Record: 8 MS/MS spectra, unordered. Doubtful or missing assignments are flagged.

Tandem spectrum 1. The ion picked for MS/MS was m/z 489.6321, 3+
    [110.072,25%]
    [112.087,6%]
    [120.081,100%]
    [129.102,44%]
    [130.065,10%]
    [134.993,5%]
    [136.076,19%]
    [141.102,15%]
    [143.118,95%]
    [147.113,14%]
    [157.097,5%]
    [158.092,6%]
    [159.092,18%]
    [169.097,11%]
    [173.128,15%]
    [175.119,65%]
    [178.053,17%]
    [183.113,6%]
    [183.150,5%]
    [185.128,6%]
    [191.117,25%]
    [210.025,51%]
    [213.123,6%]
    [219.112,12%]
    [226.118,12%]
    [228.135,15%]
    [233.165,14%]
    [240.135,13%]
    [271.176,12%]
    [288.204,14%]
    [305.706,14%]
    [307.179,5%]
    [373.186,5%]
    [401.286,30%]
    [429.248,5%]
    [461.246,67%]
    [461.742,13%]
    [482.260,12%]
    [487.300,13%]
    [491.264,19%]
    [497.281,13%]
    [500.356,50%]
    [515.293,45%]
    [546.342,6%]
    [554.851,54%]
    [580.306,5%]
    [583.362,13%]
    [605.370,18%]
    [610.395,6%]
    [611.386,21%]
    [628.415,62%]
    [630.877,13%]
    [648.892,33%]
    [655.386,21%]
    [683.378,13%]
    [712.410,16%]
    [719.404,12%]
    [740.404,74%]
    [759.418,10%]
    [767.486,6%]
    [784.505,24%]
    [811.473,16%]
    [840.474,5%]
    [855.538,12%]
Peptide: [+57.0215]-RLSTPAGVQVILR (0.70); alternatively something unlisted (0.30)
Fragment ions:
ion	m/z
imm R-NH3	112.09
y1-NH3	158.09
y1	175.12
internal PAG	226.12
internal AGV	228.14
y2-NH3	271.18
y2	288.20
y3	401.29
a4	487.30
b4-H2O	497.28
y4	500.36
b4	515.29
y5-NH3	611.39
y5	628.42
a6	655.39
b6	683.38
a7	712.41
b7	740.40
y7	784.51
y8	855.54

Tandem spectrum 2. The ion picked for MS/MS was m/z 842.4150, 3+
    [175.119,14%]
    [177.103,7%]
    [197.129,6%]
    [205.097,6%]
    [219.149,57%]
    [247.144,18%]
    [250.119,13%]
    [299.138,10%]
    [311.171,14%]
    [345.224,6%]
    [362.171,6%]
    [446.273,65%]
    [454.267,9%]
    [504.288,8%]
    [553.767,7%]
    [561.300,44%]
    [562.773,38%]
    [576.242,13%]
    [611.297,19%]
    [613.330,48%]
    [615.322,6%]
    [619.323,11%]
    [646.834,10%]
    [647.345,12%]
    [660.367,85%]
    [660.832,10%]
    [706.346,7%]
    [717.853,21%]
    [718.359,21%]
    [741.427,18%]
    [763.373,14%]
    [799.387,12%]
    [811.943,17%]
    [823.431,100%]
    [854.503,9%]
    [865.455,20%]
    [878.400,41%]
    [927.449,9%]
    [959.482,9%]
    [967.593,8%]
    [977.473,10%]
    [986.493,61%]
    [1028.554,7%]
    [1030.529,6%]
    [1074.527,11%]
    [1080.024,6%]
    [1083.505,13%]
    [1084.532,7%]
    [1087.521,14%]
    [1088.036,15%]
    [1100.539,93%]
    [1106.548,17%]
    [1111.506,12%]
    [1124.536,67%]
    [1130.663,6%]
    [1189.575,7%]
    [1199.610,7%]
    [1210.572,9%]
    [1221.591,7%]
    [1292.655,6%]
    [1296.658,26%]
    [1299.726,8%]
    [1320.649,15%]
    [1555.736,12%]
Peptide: FVDGLMIH[+57.0215]SGDPVNYYVDTAVR (0.45); alternatively FVDGLM[+57.0215]IHSGDPVNYYVDTAVR (0.25); alternatively something unlisted (0.30)
Fragment ions under the best match:
ion	m/z
y1	175.12
internal PV	197.13
a2	219.15
b2	247.14
internal PVN	311.17
y3	345.22
b3	362.17
y4	446.27
y5	561.30
y6	660.37
y12^2+	706.35
y7	823.43
y8	986.49
y9-NH3	1083.51
y9	1100.54
y21^2+	1189.58
y10	1199.61
y11	1296.66
y14	1555.74

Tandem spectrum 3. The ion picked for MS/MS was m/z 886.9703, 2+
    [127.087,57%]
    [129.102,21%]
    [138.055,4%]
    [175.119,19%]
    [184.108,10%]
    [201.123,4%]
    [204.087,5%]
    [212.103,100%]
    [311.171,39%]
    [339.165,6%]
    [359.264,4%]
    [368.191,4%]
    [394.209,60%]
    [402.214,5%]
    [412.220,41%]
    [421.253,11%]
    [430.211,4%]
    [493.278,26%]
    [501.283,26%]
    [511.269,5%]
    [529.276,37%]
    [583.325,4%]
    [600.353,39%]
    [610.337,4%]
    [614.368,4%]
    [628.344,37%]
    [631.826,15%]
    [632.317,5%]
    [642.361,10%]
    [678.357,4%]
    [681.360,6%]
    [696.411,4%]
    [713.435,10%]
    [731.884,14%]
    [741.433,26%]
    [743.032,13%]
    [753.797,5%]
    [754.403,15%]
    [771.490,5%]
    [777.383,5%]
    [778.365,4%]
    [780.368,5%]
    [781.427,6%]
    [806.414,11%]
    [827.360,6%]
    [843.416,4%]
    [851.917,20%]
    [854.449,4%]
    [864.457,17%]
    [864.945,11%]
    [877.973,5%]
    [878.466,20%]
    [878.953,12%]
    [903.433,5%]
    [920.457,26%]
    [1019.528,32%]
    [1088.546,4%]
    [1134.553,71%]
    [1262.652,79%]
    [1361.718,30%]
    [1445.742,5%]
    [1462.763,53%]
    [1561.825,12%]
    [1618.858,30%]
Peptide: [+57.0215]-PGVTVKDVNQQEFVR (0.90)
Fragment ions:
ion	m/z
a1	127.09
y1	175.12
a2	184.11
internal VT	201.12
b2	212.10
b3	311.17
b4-H2O	394.21
b4	412.22
y3	421.25
b5-H2O	493.28
y10^2+	631.83
y5	678.36
y11^2+	681.36
y12^2+	731.88
b7	754.40
y13^2+	781.43
y6	806.41
y7-NH3	903.43
y7	920.46
y8	1019.53
y9	1134.55
y10	1262.65
y11	1361.72
y12-NH3	1445.74
y12	1462.76
y13	1561.83
y14	1618.86

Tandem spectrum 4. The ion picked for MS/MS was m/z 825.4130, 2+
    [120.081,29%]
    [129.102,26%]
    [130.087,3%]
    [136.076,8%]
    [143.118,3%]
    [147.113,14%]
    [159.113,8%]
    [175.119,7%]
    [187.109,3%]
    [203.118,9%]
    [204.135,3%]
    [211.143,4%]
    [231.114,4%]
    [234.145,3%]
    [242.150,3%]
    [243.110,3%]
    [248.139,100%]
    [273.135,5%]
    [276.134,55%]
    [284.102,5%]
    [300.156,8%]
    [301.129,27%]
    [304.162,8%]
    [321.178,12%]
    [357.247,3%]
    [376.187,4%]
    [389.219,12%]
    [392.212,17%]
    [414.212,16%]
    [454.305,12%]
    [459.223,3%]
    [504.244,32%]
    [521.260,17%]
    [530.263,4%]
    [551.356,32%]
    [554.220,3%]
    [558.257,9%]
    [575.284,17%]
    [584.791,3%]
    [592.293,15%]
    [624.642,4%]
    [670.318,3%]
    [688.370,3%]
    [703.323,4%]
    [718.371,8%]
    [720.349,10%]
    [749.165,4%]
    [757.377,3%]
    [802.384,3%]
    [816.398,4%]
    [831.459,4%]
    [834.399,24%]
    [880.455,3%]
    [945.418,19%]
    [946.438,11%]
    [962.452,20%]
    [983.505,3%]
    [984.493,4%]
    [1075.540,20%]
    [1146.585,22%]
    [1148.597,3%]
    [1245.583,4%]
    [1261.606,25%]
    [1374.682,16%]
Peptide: [+57.0215]-AFLDALQNQAEASSK (0.65); alternatively something unlisted (0.35)
Fragment ions:
ion	m/z
imm F	120.08
y1-H2O	129.10
y1-NH3	130.09
y1	147.11
y2	234.15
internal LQ	242.15
internal QN	243.11
a2	248.14
b2	276.13
internal LDA	300.16
y3	321.18
internal FLD	376.19
b3	389.22
y4	392.21
b4	504.24
y5	521.26
b5	575.28
y6	592.29
b6	688.37
y7-NH3	703.32
y7	720.35
p-H2O^2+	816.40
y8	834.40
y9-NH3	945.42
y9	962.45
y10	1075.54
y11	1146.59
y12	1261.61
y13	1374.68

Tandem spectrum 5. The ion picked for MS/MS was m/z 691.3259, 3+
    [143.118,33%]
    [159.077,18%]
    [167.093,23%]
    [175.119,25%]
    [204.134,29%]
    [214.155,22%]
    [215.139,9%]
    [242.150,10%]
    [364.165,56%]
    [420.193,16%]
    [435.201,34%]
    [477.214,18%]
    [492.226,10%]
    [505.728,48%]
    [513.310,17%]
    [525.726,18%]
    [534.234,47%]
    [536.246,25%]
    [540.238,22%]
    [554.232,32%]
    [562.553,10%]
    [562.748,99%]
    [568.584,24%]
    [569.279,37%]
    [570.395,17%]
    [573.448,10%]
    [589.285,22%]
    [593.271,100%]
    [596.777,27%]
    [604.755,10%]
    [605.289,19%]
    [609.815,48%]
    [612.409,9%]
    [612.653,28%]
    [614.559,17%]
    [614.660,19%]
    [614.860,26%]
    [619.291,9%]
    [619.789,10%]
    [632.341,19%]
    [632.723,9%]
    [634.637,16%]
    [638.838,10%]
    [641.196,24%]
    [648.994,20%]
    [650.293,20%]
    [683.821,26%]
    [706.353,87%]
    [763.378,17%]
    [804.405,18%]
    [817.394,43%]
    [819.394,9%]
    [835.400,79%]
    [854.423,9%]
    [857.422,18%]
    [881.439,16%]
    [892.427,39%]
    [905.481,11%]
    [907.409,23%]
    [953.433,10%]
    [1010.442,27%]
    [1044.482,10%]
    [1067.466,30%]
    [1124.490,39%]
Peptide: TGVH[+57.0215]HYSGNNIELGTAC[+57.0215]GK (0.30); alternatively TGVHH[+57.0215]YSGNNIELGTAC[+57.0215]GK (0.30); alternatively [+57.0215]-TGVHHYSGNNIELGTAC[+57.0215]GK (0.15); alternatively something unlisted (0.25)
Fragment ions under the best match:
ion	m/z
b2	159.08
y2	204.13
y3	364.17
b7^2+	420.19
y4	435.20
b9^2+	505.73
y5	536.25
b10-NH3^2+	554.23
b10^2+	562.75
b5	589.29
y6	593.27
b11^2+	619.29
b11^2+ M+1	619.79
b12^2+	683.82
y7	706.35
y8-H2O	817.39
b15^2+	819.39
y8	835.40
b9	1010.44
b10	1124.49

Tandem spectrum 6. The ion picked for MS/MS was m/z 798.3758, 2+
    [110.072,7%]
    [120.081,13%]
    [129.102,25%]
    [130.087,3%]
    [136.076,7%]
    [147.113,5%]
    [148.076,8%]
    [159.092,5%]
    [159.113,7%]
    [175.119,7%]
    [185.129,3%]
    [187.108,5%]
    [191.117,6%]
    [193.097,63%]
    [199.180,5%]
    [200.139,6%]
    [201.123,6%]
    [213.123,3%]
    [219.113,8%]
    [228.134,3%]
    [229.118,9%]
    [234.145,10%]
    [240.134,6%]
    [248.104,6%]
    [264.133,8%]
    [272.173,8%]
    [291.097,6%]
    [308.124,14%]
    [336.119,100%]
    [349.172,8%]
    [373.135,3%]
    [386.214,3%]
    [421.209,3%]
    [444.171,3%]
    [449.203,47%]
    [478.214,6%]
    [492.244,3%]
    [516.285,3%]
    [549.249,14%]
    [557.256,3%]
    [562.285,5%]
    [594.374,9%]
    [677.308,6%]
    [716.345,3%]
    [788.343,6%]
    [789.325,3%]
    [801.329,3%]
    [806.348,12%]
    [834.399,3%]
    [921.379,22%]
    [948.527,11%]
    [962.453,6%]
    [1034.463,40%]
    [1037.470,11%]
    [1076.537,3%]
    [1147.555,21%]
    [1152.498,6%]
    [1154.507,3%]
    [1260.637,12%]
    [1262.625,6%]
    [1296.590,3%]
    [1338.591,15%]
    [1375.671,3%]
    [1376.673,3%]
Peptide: [+57.0215]-YDLILDEQAEDSK (0.85); alternatively something unlisted (0.15)
Fragment ions:
ion	m/z
y1-H2O	129.10
y1-NH3	130.09
imm Y	136.08
y1	147.11
a1	193.10
internal DL-CO	201.12
internal DL	229.12
y2	234.15
a2	308.12
b2	336.12
y3	349.17
internal DEQ	373.14
a3	421.21
internal DEQA	444.17
b3	449.20
y4	478.21
y5	549.25
b4	562.29
y6	677.31
y7-H2O	788.34
y7-NH3	789.33
y7	806.35
y8	921.38
y9	1034.46
y10	1147.56
y11	1260.64
y12	1375.67
y12 M+1	1376.67

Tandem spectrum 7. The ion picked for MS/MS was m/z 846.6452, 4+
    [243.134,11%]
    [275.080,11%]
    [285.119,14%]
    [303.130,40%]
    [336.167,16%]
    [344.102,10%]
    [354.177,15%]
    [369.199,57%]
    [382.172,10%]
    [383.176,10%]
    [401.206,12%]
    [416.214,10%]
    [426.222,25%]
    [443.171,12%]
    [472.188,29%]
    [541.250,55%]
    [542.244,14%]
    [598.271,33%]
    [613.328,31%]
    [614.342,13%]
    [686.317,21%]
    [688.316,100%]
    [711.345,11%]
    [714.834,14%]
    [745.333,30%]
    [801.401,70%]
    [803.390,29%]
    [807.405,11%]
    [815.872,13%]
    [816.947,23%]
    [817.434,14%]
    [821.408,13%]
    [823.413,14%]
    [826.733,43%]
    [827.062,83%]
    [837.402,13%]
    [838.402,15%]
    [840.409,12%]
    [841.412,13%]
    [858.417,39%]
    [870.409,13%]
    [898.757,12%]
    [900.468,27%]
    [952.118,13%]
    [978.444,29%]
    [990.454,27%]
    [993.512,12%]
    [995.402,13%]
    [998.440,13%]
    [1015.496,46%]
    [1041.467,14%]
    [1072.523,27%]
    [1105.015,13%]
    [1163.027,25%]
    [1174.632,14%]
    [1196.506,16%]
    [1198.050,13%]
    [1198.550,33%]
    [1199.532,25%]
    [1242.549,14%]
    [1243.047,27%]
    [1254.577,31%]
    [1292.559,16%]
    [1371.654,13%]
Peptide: STNLNC[+57.0215]SVIADVRH[+57.0215]DGSEPC[+57.0215]VDVLFGDGHR (0.35); alternatively STNLNC[+57.0215]SVIADVRHDGSE[+57.0215]PC[+57.0215]VDVLFGDGHR (0.15); alternatively STNLNC[+57.0215]SVIADVRHD[+57.0215]GSEPC[+57.0215]VDVLFGDGHR (0.10); alternatively STNLNC[+57.0215]SVIADVRHDGSEPC[+57.0215]VD[+57.0215]VLFGDGHR (0.05); alternatively something unlisted (0.35)
Fragment ions under the best match:
ion	m/z
b3-H2O	285.12
b3	303.13
y3	369.20
y7^2+	401.21
b4	416.21
internal PC[+57.0215]VD	472.19
y5	541.25
y6	688.32
y7	801.40
b15^2+	870.41
y24^3+	898.76
y8	900.47
y25^3+	952.12
b18-NH3^2+	998.44
y9	1015.50
y19^2+	1105.02
y21^2+	1198.05
y21^2+ M+1	1198.55
b22^2+	1242.55
b22^2+ M+1	1243.05
y22^2+	1254.58
y12	1371.65

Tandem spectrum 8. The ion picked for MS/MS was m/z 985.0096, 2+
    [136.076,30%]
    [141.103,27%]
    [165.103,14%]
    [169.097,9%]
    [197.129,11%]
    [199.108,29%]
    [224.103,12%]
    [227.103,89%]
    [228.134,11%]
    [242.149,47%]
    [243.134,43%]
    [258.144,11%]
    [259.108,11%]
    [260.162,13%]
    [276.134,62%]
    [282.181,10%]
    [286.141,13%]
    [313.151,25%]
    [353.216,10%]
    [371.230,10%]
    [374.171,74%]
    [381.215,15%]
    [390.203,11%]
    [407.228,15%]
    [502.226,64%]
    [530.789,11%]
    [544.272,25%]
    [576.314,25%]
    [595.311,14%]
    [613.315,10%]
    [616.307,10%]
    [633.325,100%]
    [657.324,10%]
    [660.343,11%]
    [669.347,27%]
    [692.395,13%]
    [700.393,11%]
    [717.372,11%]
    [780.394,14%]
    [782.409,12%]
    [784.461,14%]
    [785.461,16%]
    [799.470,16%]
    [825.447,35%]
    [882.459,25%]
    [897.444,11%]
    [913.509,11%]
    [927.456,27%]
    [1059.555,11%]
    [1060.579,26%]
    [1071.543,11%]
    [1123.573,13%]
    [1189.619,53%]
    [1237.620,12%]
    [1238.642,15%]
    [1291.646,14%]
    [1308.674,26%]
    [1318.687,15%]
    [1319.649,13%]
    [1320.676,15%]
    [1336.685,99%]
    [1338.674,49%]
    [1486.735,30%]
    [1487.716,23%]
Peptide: [+57.0215]-KLTGKDVNFEFPEFQL (0.45); alternatively K[+57.0215]LTGKDVNFEFPEFQL (0.25); alternatively something unlisted (0.30)
Fragment ions under the best match:
ion	m/z
y2-H2O	242.15
y2-NH3	243.13
y2	260.16
b2-NH3	282.18
internal EFP	374.17
y3-NH3	390.20
y3	407.23
internal PEFQ	502.23
b9^2+	530.79
b10^2+	595.31
y5-NH3	616.31
y5	633.33
b11-NH3^2+	660.34
b6	700.39
b12^2+	717.37
y6	780.39
b7	799.47
b8	913.51
b9	1060.58
b10	1189.62
b11-H2O	1318.69
b11-NH3	1319.65
b11	1336.69

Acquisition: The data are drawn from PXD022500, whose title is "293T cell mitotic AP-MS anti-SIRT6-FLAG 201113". Organism(s): Homo sapiens. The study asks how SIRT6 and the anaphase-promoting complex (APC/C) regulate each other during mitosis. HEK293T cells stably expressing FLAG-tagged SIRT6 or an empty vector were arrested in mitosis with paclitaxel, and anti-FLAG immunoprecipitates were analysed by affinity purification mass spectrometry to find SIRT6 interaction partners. The sample: strain: HEK293T; material: cells; treatment: paclitaxel (mitotic arrest); time: mitosis; medium: DMEM with 10% fetal bovine serum; extract: anti-FLAG immunoprecipitation, in-gel digest. Digestion of the proteins employed trypsin. Instrument: Q Exactive HF (fragmentation by HCD).